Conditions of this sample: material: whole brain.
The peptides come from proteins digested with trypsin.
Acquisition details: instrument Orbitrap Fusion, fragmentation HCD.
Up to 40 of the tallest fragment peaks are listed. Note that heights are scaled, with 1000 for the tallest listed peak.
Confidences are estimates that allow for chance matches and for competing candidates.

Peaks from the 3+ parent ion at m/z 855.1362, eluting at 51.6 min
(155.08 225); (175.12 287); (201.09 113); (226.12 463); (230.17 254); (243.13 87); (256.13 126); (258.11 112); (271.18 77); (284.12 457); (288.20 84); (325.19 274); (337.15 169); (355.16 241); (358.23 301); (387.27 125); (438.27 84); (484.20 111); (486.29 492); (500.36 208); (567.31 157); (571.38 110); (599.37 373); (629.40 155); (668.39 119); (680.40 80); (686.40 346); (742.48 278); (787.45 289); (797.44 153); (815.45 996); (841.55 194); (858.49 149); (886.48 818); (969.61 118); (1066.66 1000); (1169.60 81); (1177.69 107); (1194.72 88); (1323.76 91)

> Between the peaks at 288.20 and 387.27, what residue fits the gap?
With a residue mass of 99.07, valine (V) matches the gap of 99.07.

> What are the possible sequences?
(+229.16)-QQLSEAPGEAEQPQVLEIVLR (secure)

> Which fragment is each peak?
internal-PG (155.08), y1 (175.12), internal-EA (201.09), internal-QP (226.12), intact tag (230.17), internal-LE (243.13), internal-EQ (258.11), y2-NH3 (271.18), internal-PGE (284.12), y2 (288.20), internal-PQV (325.19), internal-EQP-H2O (337.15), internal-EQP (355.16), b1 (358.23), y3 (387.27), internal-PQVL (438.27), internal-PGEAE (484.20), b2 (486.29), y4 (500.36), internal-PQVLE (567.31), a3 (571.38), b3 (599.37), y5 (629.40), b4-H2O (668.39), internal-PQVLEI (680.40), b4 (686.40), y6 (742.48), a5 (787.45), b5-H2O (797.44), b5 (815.45), y7 (841.55), a6 (858.49), b6 (886.48), y8 (969.61), y9 (1066.66), b9 (1169.60), y10-NH3 (1177.69), y10 (1194.72), y11 (1323.76)

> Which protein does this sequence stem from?
Glutamate-rich 5 (Erich5, F1M6T7), residues 247 to 267.